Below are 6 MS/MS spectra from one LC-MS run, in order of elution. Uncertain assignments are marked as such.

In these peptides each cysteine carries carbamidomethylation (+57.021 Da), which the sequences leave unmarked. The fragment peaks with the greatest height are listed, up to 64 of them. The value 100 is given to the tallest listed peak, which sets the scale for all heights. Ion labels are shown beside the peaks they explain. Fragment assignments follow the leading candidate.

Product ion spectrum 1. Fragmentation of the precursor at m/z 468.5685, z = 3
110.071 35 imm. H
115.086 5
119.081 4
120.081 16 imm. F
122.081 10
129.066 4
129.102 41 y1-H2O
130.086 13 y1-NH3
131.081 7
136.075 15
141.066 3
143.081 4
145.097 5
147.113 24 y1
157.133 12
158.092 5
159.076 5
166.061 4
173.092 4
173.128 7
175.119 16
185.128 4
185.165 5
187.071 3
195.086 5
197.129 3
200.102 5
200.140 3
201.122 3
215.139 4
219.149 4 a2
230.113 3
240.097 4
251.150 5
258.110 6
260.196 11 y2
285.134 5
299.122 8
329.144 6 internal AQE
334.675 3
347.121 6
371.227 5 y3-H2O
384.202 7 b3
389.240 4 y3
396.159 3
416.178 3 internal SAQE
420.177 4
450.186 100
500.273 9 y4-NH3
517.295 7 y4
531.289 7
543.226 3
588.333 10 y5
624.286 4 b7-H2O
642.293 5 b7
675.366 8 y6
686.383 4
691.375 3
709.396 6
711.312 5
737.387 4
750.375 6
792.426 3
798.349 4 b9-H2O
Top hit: VFHGGSGSSAQEIK
Probability correct: 0.99
Error: -0.3 ppm; Explained intensity: 39%; Observed mass: 1402.684 Da; Termini: one end was not made by the enzyme; Residues whose order the peaks leave open: V1-H3, G4-G7

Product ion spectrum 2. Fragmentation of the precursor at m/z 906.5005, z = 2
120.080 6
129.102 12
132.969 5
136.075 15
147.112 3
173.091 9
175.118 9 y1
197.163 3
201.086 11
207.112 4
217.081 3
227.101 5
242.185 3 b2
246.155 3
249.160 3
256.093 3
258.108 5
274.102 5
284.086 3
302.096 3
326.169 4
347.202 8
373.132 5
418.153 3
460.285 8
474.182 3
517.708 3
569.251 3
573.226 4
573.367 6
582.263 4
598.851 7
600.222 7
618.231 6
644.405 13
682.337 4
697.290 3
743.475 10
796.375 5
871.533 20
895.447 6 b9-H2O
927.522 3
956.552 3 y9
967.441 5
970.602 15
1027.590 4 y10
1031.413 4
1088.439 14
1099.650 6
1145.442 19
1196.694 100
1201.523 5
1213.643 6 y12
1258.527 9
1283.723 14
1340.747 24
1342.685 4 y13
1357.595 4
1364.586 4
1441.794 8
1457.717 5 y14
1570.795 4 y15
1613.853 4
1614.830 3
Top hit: KLLDQ(+0.98)GEAGDNVGLLLR
Probability correct: 0.90
Error: +4.2 ppm; Explained intensity: 9%; Observed mass: 1810.986 Da; Residues whose order the peaks leave open: K1-L2, G6-E7, G9-L16

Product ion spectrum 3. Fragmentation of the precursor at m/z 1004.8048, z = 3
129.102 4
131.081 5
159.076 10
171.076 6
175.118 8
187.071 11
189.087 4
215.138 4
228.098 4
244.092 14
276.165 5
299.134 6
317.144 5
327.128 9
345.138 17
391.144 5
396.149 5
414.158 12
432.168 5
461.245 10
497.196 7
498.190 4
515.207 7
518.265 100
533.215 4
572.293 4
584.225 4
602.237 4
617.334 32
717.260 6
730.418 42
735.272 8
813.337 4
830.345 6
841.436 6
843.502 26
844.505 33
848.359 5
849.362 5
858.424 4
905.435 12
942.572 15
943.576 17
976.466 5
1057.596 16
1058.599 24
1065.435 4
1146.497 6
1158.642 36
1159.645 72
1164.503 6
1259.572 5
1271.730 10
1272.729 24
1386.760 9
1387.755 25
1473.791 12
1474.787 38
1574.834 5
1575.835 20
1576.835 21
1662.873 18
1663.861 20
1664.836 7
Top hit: unassigned
Observed mass: 3011.393 Da

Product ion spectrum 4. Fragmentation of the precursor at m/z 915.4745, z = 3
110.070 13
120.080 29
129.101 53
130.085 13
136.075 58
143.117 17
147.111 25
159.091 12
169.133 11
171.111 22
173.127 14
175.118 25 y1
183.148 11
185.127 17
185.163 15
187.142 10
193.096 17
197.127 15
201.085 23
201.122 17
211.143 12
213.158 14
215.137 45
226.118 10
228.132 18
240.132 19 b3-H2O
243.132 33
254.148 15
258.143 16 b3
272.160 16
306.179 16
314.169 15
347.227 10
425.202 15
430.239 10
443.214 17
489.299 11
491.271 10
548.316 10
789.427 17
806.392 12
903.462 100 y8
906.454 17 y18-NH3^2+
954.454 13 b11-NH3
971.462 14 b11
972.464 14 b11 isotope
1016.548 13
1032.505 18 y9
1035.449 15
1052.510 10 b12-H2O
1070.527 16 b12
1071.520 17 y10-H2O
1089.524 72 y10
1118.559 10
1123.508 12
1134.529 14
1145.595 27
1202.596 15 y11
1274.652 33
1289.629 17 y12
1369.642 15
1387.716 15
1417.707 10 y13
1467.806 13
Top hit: GSIVNAGESVGVIAAQSIGEPGTQLTMR isolated at M+2
Probability correct: 0.80
Other possibilities: GSIVN(+0.98)AGESVGVIAAQSIGEPGTQLTMR isolated at M+1, probability 0.05
Either deamidation, or the instrument picked a heavier isotope.
Observed mass: 2743.402 Da (M+2 peak)

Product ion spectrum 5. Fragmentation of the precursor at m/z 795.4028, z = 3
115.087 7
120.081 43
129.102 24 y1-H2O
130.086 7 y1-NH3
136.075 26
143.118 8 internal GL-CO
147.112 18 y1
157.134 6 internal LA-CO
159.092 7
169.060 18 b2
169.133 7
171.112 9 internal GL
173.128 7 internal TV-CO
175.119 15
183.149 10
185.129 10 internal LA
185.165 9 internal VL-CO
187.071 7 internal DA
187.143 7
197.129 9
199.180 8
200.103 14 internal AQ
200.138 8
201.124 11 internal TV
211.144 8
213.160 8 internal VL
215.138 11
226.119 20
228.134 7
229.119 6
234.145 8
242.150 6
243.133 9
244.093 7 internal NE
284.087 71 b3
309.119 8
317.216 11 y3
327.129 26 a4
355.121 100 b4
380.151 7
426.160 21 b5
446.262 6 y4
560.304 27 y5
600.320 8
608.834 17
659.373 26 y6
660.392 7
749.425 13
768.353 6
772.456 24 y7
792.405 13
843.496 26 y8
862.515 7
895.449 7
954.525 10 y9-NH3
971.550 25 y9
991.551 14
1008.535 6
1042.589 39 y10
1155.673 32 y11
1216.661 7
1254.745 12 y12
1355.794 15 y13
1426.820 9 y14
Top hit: AN(-17.03)DAAGDGTTTATVLAQAIVNEGLK
Probability correct: 0.70
Other possibilities: anything else, probability 0.30
Observed mass: 2383.187 Da

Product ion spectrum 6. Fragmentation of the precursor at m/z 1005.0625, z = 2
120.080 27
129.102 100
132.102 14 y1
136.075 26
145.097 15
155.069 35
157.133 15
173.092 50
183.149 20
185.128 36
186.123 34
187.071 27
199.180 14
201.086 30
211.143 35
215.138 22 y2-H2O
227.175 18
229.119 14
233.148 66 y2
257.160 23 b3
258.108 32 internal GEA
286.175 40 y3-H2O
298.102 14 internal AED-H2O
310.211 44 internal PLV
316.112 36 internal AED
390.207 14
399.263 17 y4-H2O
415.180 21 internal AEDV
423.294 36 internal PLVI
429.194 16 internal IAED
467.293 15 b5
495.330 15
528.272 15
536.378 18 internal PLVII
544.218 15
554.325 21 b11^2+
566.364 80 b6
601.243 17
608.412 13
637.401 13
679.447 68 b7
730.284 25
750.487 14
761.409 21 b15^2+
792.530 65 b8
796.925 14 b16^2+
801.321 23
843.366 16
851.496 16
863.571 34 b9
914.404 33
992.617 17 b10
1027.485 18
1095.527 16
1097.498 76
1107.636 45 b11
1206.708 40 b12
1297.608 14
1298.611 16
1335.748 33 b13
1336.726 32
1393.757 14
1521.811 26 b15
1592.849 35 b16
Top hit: AGKPLVIIAEDVEGEALATL
Probability correct: 0.99
Error: +0.6 ppm; Explained intensity: 50%; Observed mass: 2008.110 Da; Termini: one end was not made by the enzyme; Residues whose order the peaks leave open: A1-K3, P4-L5, G14-E15, L17-A18

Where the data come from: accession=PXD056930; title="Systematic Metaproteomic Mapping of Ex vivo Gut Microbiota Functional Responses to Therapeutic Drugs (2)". Recorded for this sample: organism: human gut metagenome; material: feces (ex vivo cultured gut microbiota). Proteolysis was carried out with trypsin. Fragmentation: HCD; instrument: Orbitrap Exploris 480.